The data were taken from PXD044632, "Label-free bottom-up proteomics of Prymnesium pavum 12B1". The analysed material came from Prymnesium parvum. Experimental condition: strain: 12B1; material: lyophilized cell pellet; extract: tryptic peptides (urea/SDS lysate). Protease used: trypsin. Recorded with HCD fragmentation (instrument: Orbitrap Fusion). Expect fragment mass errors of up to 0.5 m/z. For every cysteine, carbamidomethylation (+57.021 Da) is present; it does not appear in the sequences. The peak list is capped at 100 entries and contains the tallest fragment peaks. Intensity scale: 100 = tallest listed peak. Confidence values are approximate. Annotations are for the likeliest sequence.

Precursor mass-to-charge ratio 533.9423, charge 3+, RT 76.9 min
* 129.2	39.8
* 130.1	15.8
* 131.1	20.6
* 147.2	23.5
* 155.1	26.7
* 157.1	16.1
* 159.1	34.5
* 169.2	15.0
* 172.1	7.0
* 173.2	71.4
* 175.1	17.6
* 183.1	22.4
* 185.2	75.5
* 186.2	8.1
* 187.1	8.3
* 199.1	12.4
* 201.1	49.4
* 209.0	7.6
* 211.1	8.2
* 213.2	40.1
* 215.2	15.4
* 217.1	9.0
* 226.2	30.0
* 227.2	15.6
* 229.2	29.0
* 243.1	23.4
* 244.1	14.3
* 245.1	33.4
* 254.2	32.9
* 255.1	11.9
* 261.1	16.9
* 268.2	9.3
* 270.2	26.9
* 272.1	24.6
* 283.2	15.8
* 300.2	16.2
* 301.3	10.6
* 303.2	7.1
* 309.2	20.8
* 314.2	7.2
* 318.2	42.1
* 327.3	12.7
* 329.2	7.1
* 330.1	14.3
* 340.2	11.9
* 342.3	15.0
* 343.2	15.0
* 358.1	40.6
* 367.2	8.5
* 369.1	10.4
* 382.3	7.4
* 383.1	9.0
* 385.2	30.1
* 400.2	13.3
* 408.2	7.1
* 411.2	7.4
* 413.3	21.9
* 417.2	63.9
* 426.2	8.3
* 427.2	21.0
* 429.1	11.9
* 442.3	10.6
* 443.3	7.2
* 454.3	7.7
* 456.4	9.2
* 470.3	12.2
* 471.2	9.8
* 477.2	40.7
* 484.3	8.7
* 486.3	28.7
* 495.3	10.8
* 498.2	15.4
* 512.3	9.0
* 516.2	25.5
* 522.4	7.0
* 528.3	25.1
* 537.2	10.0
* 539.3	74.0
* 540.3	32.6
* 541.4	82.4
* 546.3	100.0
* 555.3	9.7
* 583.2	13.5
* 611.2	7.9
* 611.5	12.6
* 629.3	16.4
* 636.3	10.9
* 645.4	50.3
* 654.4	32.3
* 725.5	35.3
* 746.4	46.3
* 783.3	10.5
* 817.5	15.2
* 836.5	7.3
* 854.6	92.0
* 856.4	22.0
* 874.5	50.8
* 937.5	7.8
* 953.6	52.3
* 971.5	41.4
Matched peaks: y1-H2O (129.2), a2 or y2++ (131.1), y1 (147.2), b2 (159.1), y4++ (209.0), y2-H2O (243.1), b3-H2O (254.2), y2 (261.1), b3 (272.1), y3-H2O (300.2), y3 (318.2), y4-NH3 or y8-H2O++ (400.2), y4 (417.2), y10++ (486.3), b5-H2O (498.2), b5 (516.2), y5 (546.3), b6 (629.3), y6 (645.4), y7 (746.4), b8 (783.3), y8 (817.5), b9 (854.6), y9 (874.5), b10-H2O (937.5), y10 (971.5)
Putative IDs:
- ASIEDLPGATVEVGNK 0.99
PTMs: none | Formula: C68H114N18O26 | Monoisotopic mass: 1598.8152 Da | Share of listed intensity explained: 37% | Bonds covered: 13 of 15 | From protein: Uncharacterized protein (AB1Y20_018575, A0AB34JQB4) | Protein's organism: Prymnesium parvum | Termini: one end was not made by the enzyme | Order taken from the database: A1-S2, E4-D5